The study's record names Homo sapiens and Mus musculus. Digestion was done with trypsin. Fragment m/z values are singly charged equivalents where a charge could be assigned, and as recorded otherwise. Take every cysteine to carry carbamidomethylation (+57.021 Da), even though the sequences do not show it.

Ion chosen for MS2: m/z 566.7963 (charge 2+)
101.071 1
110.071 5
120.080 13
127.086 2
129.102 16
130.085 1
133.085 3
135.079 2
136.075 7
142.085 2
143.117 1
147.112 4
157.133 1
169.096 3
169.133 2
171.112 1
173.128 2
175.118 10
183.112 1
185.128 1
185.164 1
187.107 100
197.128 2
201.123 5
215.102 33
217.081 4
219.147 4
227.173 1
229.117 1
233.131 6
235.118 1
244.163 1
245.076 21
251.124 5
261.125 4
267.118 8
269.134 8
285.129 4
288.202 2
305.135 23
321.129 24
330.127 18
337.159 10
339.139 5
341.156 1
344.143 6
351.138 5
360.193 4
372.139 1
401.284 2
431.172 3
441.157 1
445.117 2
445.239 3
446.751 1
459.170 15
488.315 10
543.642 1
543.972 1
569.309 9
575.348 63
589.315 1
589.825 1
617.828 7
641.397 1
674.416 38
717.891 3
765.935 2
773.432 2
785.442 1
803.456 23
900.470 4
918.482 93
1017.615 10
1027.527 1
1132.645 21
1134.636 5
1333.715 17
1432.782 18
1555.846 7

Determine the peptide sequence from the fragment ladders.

The 2+ precursor ion, m/z 566.7963, has neutral mass 1131.578 Da.

y ladder from the C-terminus, baseline water + proton = 19.018:
y1 175.118: +156.100 = R
y2 288.202: +113.084 = L/I
y3 401.284: +113.082 = L/I
y4 488.315: +87.031 = S
y5 575.348: +87.033 = S
y6 674.416: +99.068 = V
y7 803.456: +129.040 = E
y8 918.482: +115.026 = D
Beyond the last y ion, up to the whole peptide (MH+): 214.10 = a gap (could be D + V, in either order)

Beginning at a proton (1.007), read the b ions from the N-terminus:
b2 215.102: +214.095 = a gap (could be D + V, in either order)
b3 330.127: +115.025 = D
b4 459.170: +129.043 = E

Reading, N- to C-terminus: {214.095}DEVSSLLR (unresolved stretches are given as masses). Mass does not tell L from I, so L stands for either.

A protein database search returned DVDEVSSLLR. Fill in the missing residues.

The gap of 214.095 is DV, calculated 214.095.
Peptide mass: 1131.577 Da (calculated).

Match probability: 99%
Matched peaks:
- internal-SL-28, 173.13
- y1, 175.12
- internal-SL-18, 183.11
- a2, 187.11
- internal-SL, 201.12
- b2, 215.10
- internal-DE-28, 217.08
- internal-LL, 227.17
- internal-EV, 229.12
- internal-DE, 245.08
- y2, 288.20
- b3, 330.13
- internal-VDE, 344.14
- y3, 401.28
- a4, 431.17
- b4-18, 441.16
- b4, 459.17
- y4, 488.32
- y5, 575.35
- y6, 674.42
- y7-18, 785.44
- y7, 803.46
- y8-18, 900.47
- y8, 918.48